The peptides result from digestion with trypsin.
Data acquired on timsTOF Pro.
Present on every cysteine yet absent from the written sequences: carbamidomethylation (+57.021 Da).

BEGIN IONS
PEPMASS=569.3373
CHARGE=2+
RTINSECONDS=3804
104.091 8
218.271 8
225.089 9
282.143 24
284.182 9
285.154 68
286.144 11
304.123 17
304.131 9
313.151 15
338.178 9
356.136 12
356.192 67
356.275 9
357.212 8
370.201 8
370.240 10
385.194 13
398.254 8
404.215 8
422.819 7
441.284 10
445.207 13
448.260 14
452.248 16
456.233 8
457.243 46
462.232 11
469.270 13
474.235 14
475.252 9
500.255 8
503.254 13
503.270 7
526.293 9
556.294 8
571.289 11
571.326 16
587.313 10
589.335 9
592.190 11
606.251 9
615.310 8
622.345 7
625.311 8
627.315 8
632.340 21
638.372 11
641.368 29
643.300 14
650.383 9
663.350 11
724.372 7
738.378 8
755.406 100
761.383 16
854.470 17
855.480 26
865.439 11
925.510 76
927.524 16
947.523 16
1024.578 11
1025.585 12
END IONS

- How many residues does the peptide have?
  10 amino acid residues.

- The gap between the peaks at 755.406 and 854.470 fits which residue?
  Observed difference: 99.064. Matching residue: valine (V). Residue mass: 99.068.

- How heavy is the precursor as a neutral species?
  A neutral mass of 1136.660 Da follows from (m/z − 1.00728) × 2.

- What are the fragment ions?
  y6	755.41
y8	925.51
internal AVN	285.15
internal AVNA	356.19
y3	457.24
y5	641.37
y7	854.47
y9 iso1	1025.59
y9	1024.58
internal NAIY	462.23
y6-NH3	738.38

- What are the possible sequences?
  LVAVNAIYFK, secure

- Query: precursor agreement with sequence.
  m/z (calc) = 569.3370; error = +0.6 ppm.

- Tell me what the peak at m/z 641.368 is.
  m/z: 641.368 | Ion: y5 | Description: the last 5 residues (AIYFK), charge 1+

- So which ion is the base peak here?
  At m/z 755.406: y6, corresponding to the last 6 residues (NAIYFK), charge 1+.

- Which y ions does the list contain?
  y3, y5, y6, y7, y8 and y9.